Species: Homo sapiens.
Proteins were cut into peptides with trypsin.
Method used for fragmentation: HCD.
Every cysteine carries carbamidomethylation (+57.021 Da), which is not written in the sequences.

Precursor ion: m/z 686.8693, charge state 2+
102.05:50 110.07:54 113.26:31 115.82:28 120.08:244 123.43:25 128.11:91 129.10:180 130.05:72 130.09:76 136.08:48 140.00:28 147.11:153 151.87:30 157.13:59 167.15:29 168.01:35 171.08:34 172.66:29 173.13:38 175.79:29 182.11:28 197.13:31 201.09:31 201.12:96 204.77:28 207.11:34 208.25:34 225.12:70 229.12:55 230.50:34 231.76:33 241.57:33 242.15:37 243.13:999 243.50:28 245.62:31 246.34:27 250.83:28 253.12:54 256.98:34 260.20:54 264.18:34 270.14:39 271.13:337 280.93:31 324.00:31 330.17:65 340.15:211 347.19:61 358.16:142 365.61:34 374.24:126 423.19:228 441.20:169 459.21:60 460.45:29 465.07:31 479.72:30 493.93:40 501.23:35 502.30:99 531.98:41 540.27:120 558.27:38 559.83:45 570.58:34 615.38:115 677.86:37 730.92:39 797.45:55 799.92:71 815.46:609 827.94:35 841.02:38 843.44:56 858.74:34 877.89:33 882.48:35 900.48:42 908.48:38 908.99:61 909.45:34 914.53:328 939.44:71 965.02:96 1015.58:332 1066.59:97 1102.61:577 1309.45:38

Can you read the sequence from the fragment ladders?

Precursor m/z 686.8693 at 2+ works out to 1371.724 Da neutral mass.

Here is the y series, read from the C-terminus and starting from water plus a proton (19.018):
y1 147.11: +128.09 = K
y2 260.20: +113.09 = L/I
y3 374.24: +114.04 = N
y4 502.30: +128.06 = Q
y5 615.38: +113.08 = L/I
y7 815.46: +200.08 = possibly A + E (order not shown)
y8 914.53: +99.07 = V
y9 1015.58: +101.05 = T
y10 1102.61: +87.03 = S
Subtracting the last y ion from MH+: 270.12 = residues left unassigned

The b-ion series, read from the N-terminus, with a start of 1.007 (one proton):
b? 271.13: +270.12 = residues left unassigned
b? 358.16: +87.03 = S
b? 459.21: +101.05 = T
b? 558.27: +99.06 = V

Partial sequence: <gap 270.12>STV<gap 200.08>LQNLK. L = Leu or Ile.

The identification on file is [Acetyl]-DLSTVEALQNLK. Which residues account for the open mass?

Gap 270.12 -> [Acetyl]-DL (270.122)
Gap 200.08 -> EA (200.080)
Whole peptide: calculated 1371.725 Da, measured 1371.724.

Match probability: 99%
Interpreted peaks: y1 +K at 147.11; y2 +L at 260.20; y3 +N at 374.24; y4 +Q at 502.30; y5 +L at 615.38; y7 +EA at 815.46; y8 +V at 914.53; y9 +T at 1015.58; y10 +S at 1102.61; b2 +[Acetyl]-DL at 271.13; b3 +S at 358.16; b4 +T at 459.21; b5 +V at 558.27; y1-H2O at 129.10; y1-NH3 at 130.09; y7-H2O at 797.45; b2-H2O at 253.12; b3-H2O at 340.15; b4-H2O at 441.20; b5-H2O at 540.27; a1 at 130.05; a2 at 243.13; a3 at 330.17; parent-H2O²⁺ at 677.86; internal LS-CO at 173.13; internal EA at 201.09; internal LS at 201.12; internal VE at 229.12; internal LQ at 242.15; immonium E at 102.05